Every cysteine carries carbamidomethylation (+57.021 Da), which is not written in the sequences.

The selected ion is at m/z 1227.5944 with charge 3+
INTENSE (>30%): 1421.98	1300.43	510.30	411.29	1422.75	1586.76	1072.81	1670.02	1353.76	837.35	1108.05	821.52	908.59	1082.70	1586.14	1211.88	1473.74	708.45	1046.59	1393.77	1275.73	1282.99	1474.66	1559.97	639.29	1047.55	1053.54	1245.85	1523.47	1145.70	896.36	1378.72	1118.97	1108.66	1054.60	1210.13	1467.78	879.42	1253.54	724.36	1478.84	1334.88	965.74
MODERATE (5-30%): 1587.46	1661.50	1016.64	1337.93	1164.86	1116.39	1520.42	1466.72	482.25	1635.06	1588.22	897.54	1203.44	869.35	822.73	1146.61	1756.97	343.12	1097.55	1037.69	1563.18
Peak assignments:
  343.12 y3 +PAR
  837.35 y9
  908.59 y18^2
  965.74 y19^2 +N
  1072.81 y21^2 +LT
  1108.05 y22^2 +A
  1164.86 y23^2 +I
  1300.43 y26^2 +EAA
  1421.98 y28^2 +GW
  1586.76 y31^2 +ESL
  411.29 b4
  510.30 b5 +V
  639.29 b6 +E
  896.36 b9 +SLG
  1082.70 b10 +W
  1353.76 b13 +EAA
  1466.72 b14 +I
  1046.59 b20^2
  1670.02 b33^2
  708.45 b7-18
  821.52 b8-18
  1037.69 b20-18^2
  1145.70 b22-18^2
  897.54 b9 iso1
Putative peptide: [-17.0265]-QALDVESLGWEAAIALTNPEESRPAPDGHGAGDPAR (good)
Mods: cyclisation to pyroglutamate on the N-terminus
Molecular formula: C158H242N46O56
Order taken from the database: Q1-D4, S7-L8, E11-A13, L16-T17, P19-E20, E21-D27, G28-D33, P34-R36

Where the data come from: The material is from Cutibacterium granulosum DSM 20700. Protease for the digest: trypsin. Fragmentation: CID; instrument: Orbitrap Fusion Lumos. The fragment scans are low resolution (about ±0.5 m/z).